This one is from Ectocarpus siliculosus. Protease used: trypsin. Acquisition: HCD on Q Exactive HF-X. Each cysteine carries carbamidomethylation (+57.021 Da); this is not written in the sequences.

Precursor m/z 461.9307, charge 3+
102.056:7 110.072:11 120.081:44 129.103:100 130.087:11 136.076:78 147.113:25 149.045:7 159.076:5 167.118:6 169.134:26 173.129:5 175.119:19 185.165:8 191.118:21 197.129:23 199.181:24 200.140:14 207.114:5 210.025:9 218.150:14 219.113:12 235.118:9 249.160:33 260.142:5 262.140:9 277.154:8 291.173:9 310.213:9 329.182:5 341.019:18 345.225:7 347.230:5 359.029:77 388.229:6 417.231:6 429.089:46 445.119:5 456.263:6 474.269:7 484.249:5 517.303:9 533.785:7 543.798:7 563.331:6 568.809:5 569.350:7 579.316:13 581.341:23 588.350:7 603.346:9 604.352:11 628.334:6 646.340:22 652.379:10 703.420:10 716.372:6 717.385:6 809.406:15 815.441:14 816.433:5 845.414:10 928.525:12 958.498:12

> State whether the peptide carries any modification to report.
No modifications to list.

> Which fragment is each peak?
mz,ion
129.103,y(1)-H2O
136.076,imm Y
147.113,y(1)
581.341,y(5)
815.441,y(7)
928.525,y(8)
130.087,y(1)-NH3
110.072,imm H
652.379,y(6)
310.213,internal PVL
291.173,y(5)++
569.350,b(5)
563.331,y(5)-H2O
456.263,b(4)
260.142,b(2)
347.230,y(3)

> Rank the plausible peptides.
KMPVLYAPHTVK 99%

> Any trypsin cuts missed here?
Missed sites: 1, after K1.